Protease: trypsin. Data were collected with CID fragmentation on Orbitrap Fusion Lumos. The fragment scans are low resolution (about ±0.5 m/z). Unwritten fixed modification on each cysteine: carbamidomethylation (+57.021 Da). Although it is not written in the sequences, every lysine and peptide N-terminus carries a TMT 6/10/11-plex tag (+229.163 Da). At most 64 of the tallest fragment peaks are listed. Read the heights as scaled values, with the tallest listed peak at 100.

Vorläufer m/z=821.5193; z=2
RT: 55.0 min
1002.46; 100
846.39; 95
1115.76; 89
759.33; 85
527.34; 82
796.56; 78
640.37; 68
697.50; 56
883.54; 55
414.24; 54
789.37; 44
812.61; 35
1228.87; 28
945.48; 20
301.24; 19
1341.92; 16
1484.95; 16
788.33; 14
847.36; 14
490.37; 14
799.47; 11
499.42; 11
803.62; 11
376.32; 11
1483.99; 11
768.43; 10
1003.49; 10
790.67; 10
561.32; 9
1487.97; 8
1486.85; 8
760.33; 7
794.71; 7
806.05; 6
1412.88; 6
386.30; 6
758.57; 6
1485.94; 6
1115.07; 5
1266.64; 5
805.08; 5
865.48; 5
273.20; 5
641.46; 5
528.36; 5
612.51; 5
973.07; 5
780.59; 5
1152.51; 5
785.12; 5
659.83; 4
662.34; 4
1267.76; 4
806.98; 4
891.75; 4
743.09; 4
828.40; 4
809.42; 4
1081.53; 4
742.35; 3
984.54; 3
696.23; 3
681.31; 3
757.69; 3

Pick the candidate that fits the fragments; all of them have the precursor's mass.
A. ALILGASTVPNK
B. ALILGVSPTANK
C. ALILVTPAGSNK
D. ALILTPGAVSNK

Pick B, ALILGVSPTANK.

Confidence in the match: 99%
Peak identities:
mz,ion
376.32,y1
490.37,y2
561.32,y3
662.34,y4
759.33,y5
846.39,y6
945.48,y7
1002.46,y8
1115.76,y9
1228.87,y10
1341.92,y11
301.24,b1
414.24,b2
527.34,b3
640.37,b4
697.50,b5
796.56,b6
883.54,b7
1081.53,b9
1152.51,b10
1266.64,b11
742.35,y5-NH3
828.40,y6-H2O
984.54,y8-H2O
865.48,b7-H2O
273.20,a1
386.30,a2
499.42,a3
612.51,a4
812.61,p-H2O++
528.36,b3 M+1
641.46,b4 M+1
760.33,y5 M+1
847.36,y6 M+1
1003.49,y8 M+1
1267.76,b11 M+1